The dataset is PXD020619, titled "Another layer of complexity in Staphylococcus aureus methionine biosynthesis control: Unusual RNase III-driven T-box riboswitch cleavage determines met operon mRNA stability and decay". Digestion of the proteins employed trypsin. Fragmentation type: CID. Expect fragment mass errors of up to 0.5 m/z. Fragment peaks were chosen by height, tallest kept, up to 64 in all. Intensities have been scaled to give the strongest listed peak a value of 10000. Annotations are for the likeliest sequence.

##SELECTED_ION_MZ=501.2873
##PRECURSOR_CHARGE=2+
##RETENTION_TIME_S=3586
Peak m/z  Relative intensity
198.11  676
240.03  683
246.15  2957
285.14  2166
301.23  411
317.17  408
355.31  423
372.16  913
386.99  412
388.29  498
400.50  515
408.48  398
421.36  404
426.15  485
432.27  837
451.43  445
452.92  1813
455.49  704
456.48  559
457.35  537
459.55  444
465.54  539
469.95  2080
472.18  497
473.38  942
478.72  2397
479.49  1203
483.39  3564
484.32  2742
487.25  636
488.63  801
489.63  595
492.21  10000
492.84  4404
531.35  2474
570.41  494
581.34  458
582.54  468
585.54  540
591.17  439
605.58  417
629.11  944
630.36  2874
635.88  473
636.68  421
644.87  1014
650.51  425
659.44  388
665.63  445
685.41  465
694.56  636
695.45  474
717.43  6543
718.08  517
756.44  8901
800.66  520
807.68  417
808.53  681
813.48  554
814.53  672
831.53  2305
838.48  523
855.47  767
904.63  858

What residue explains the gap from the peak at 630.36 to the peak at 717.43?
They sit 87.07 apart, and that matches serine (S) (residue mass 87.03).

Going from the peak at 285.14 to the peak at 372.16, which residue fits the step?
The difference is 87.02, which corresponds to serine (S), residue mass 87.03.

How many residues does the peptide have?
It contains 9 residues.

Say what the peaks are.
- 246.15: y2 +VK
- 317.17: y3 +A
- 432.27: y4 +D
- 531.35: y5 +V
- 630.36: y6 +V
- 717.43: y7 +S
- 831.53: y8 +N
- 285.14: b2 +[Carbamidomethyl]-LN
- 372.16: b3 +S
- 570.41: b5 +VV
- 685.41: b6 +D
- 756.44: b7 +A
- 855.47: b8 +V
- 813.48: y8-18
- 814.53: y8-17
- 355.31: b3-17
- 838.48: b8-17
- 492.21: parent-18^2

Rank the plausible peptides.
[Carbamidomethyl]-LNSVVDAVK (fairly confident)

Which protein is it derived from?
UPF0478 protein SAV1739 (SAV1739, Q99TC5), residues 76 to 84.

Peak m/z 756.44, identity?
m/z 756.44, ion b7, the first 7 residues (LNSVVDA), charge 1+.

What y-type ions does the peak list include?
y2, y3, y4, y5, y6, y7 and y8.

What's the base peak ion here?
That peak, m/z 492.21, is parent-18^2: the whole peptide after loss of water.